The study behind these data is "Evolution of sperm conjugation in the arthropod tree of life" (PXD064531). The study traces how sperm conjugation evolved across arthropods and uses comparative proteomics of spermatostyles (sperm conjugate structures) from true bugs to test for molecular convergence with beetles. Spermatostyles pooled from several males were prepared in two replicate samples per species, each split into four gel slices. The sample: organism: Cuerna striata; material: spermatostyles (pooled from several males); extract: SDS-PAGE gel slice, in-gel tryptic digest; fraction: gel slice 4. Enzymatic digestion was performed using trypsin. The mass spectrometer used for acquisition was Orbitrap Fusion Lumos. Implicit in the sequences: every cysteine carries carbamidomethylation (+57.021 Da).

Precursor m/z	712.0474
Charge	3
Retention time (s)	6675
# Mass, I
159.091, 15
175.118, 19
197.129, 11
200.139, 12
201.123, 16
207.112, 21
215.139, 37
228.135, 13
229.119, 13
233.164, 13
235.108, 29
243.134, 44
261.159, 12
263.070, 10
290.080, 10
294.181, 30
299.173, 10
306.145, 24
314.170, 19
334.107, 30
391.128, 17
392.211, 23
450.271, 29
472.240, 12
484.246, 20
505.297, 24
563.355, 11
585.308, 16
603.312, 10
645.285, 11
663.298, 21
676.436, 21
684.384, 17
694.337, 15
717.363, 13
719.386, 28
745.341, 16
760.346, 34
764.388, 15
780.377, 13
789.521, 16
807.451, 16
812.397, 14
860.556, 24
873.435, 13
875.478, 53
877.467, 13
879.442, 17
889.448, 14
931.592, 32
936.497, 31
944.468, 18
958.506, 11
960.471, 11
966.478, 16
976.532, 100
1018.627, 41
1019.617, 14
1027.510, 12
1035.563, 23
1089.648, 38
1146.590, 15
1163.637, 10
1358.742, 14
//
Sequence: IEAFSDPLATITGVDVIGTSK, probability 99%
Modified residues: none
Calculated mass: 2133.1205 Da
Intensity explained: 36%
Observed mass: 2133.120 Da
Order taken from the database: I1-E2, F4-D6, T10-I11, G13-V14, D15-V16, G18-K21
Annotated peaks: 392.211 y4, 505.297 y5, 719.386 y7, 875.478 y9, 976.532 y10, 243.134 b2, 314.170 b3, 663.298 b6, 760.346 b7, 873.435 b8, 944.468 b9, 958.506 y10-18, 645.285 b6-18, 1027.510 b10-18, 215.139 a2, 306.145 AFS internal
Likely interfering peptide: ADM(ox)ASAAILLGVFK (2+), giving 294.181 y2, 334.107 b3, 450.271 y4, 563.355 y5, 676.436 y6, 789.521 y7, 860.556 y8, 931.592 y9, 1018.627 y10